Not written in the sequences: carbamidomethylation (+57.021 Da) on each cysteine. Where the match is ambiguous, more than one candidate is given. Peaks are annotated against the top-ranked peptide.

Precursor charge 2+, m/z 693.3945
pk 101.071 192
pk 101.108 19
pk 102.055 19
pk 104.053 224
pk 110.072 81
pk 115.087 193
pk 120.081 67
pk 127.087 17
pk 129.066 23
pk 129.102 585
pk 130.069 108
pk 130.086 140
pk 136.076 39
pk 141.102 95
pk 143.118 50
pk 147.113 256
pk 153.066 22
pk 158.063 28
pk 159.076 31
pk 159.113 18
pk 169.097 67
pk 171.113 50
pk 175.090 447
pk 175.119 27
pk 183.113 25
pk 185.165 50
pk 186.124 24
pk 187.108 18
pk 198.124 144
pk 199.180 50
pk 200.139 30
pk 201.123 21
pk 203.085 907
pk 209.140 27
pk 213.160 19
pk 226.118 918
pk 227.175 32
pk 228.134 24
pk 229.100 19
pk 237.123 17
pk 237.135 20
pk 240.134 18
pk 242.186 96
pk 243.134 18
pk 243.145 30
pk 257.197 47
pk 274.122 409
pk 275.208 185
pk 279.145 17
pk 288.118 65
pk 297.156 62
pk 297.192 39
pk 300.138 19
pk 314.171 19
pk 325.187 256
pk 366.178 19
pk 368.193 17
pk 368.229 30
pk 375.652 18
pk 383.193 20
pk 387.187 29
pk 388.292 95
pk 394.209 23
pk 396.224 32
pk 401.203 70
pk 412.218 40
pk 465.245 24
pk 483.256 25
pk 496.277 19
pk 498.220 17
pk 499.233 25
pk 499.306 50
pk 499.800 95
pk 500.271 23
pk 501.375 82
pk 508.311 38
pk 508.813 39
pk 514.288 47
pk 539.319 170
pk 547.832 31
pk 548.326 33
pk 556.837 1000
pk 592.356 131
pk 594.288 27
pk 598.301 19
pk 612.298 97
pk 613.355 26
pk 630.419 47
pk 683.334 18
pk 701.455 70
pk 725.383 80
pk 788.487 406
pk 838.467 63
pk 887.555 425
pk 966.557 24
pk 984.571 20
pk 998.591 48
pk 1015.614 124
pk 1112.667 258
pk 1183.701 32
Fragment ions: imm. Q 101.071, imm. K 101.108, imm. E 102.055, imm. M 104.053, y1-H2O+ 129.102, y1-NH3+ 130.086, int(AP-CO) 141.102, y1+ 147.113, int(SA) 159.076, int(VS-CO) 159.113, int(AP) 169.097, a2+ 175.090, int(VS) 187.108, int(PQ-CO) 198.124, int(IL-CO) 199.180, int(QV-CO) 200.139, b2+ 203.085, int(PQ) 226.118, int(IL) 227.175, int(QV) 228.134, int(AAP) 240.134, int(LK) 242.186, int(EI) 243.134, y2-H2O+ 257.197, b3+ 274.122, y2+ 275.208, int(SAE) 288.118, int(APQ) 297.156, int(AEI) 314.171, int(PQV) 325.187, int(AAPQ) 368.193, int(VSAE) 387.187, y3+ 388.292, int(APQV) 396.224, int(SAEI) 401.203, int(PQVS) 412.218, int(PQVSA) 483.256, b5+ 499.233, y9-H2O++ 499.306, y9-NH3++ 499.800, y4+ 501.375, y9++ 508.311, y9++ M+1 508.813, y10-H2O++ 547.832, y10-NH3++ 548.326, y10++ 556.837, y11++ 592.356, b6+ 598.301, int(PQVSAE) 612.298, y5+ 630.419, y6+ 701.455, y7+ 788.487, y8+ 887.555, y9-NH3+ 998.591, y9+ 1015.614, y10+ 1112.667, y11+ 1183.701
Call: MAAPQVSAEILKK (near certain)
Modifications: none
Intensity explained: 84%
From protein: Chaperone protein DnaK (dnaK, B6EKA1)
Protein positions: 109-121
Organism: Aliivibrio salmonicida
Measured neutral mass: 1384.774 Da

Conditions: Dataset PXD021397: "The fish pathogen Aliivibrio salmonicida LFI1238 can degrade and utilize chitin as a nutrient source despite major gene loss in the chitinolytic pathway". Sample source (organism): Aliivibrio salmonicida LFI1238. Recorded for this sample: strain: LFI1238; medium: minimal medium with 1% beta-chitin as sole carbon source; time: mid-exponential phase. The proteins underwent trypsin digestion. Spectra were acquired by HCD fragmentation; the instrument was Q Exactive.